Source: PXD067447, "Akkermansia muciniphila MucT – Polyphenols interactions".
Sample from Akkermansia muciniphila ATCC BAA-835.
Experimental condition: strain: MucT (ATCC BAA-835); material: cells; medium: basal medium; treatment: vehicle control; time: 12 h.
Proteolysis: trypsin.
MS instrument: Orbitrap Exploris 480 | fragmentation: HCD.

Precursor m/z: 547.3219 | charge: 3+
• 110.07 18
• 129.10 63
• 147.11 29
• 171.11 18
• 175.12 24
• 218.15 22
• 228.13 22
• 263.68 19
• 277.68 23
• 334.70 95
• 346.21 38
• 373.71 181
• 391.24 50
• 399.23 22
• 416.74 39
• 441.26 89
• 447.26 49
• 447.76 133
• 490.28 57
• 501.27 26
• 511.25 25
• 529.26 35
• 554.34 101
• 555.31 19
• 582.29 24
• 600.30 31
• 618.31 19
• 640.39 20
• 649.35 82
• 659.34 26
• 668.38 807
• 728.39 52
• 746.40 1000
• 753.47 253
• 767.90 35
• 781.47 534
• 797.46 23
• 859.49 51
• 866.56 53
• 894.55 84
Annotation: y1-18 129.10, y1 147.11, y2 218.15, IN internal 228.13, b6^2 277.68, b7^2 334.70, y4 346.21, y8^2 373.71, b8^2 391.24, b5 441.26, y5 447.26, PTTTGA internal 529.26, b6 554.34, y7 649.35, b7 668.38, y8-18 728.39, y8 746.40, a8 753.47, b8 781.47, y9 859.49, b9 894.55
Candidate: ARAAAINIIPTTTGAAK
Assignment confidence: 99%
Modified residues: none
Intensity explained: 85%
Bonds covered: 10 of 16
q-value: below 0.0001
Taxon: Akkermansia muciniphila
Residues the ladder does not order: A1-A5, G14-A15